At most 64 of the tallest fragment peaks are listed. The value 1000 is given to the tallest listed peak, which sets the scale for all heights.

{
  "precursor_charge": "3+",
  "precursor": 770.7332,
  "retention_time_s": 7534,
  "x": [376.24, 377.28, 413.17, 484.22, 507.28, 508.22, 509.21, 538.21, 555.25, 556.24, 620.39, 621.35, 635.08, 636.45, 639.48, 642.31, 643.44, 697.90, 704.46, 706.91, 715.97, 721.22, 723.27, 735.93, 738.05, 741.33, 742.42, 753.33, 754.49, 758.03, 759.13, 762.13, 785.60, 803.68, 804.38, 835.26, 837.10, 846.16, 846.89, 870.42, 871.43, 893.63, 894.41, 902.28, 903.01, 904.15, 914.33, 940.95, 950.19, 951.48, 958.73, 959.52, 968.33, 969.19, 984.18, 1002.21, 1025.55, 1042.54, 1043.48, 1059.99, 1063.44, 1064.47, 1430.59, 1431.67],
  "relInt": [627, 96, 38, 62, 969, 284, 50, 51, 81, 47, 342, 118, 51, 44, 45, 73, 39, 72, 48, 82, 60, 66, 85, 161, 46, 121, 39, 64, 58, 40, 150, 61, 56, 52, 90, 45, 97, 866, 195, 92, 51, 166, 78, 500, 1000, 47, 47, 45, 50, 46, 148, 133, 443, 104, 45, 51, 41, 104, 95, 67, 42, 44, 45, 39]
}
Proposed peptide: NGQLAASVETAGDSELFLMK[TMT6plex]
Reliability: 99%
Also possible: -
Modifications: a TMT 6/10/11-plex tag on K20 | Elemental formula: C97[13C]4H165N24[15N]O34S | Calculated mass: 2309.1776 Da | Matched intensity: 62% | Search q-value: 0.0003 | Protein's organism: Homo sapiens | Neutral mass: 2309.178 Da | Stretches of unproven order: N1-L4, T10-A11, G12-E15, L16-F17
Peak labels: y(1) 376.24; y(2) 507.28; y(3) 620.39; y(12) 2+ 785.60; b(4) 413.17; b(5) 484.22; b(6) 555.25; b(7) 642.31; b(8) 741.33; b(9) 870.42; b(11) 1042.54; b(15) 1430.59; b(15) 2+ 715.97; b(17) 2+ 846.16; b(18) 2+ 902.28; b(19) 2+ 968.33; b(6)-NH3 538.21; b(8)-H2O 723.27; b(15)-H2O 2+ 706.91; b(17)-H2O 2+ 837.10; b(18)-H2O 2+ 893.63; y(1) iso1 377.28; y(2) iso1 508.22; y(3) iso1 621.35; b(7) iso1 643.44; b(8) iso1 742.42; b(9) iso1 871.43; b(15) iso1 1431.67

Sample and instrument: The sample originates from Homo sapiens. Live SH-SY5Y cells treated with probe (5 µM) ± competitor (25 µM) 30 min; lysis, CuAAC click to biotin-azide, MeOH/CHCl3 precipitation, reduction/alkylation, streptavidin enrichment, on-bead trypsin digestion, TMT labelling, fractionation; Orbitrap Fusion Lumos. Sample details: strain: SH-SY5Y; material: cell lysate; extract: streptavidin enrichment of probe-labelled proteins. Cleaved with trypsin. The fragmentation method was CID, and the measurements were made on Orbitrap Fusion Lumos. MS2 resolution: low (0.5 m/z tolerance).